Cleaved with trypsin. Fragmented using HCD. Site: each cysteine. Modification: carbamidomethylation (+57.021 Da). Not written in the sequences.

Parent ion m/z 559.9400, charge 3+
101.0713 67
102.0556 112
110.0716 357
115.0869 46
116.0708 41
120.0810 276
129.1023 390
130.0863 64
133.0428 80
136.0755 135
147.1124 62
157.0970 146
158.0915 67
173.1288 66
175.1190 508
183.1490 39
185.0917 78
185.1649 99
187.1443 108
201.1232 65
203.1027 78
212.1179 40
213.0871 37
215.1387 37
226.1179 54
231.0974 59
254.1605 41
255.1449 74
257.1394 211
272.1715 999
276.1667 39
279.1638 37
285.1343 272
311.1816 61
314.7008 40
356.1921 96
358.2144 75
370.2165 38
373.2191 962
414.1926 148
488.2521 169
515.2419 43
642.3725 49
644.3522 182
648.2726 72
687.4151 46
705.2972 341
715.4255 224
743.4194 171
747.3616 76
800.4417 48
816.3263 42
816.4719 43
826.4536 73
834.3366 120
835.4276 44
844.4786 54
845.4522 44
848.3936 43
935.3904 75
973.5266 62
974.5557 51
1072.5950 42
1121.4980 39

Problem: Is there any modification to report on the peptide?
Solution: No, none.

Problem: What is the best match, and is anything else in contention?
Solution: SPFRVGVTEGCDPTR
Match probability: 0.99
Alternatives: none

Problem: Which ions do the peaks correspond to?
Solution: 175.1190 [y1] | 276.1667 [y2] | 373.2191 [y3] | 648.2726 [y5] | 705.2972 [y6] | 834.3366 [y7] | 935.3904 [y8] | 747.3616 [y13(2+)] | 185.0917 [b2] | 644.3522 [b6] | 743.4194 [b7] | 158.0915 [y1-NH3] | 356.1921 [y3-NH3] | 816.3263 [y7-H2O] | 826.4536 [b8-H2O] | 157.0970 [a2] | 715.4255 [a7] | 173.1288 [internal VT-CO] | 201.1232 [internal VT] | 203.1027 [internal TE-CO] | 213.0871 [internal DP] | 231.0974 [internal TE] | 102.0556 [immonium E] | 120.0810 [immonium F] | 133.0428 [immonium C(cam)]

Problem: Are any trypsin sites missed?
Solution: 1: after R4.

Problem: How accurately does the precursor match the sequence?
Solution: Calculated m/z: 559.9386; error: +2.5 ppm.

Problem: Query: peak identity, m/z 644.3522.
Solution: Peak m/z 644.3522 -> b6: the first 6 residues (SPFRVG), charge 1+.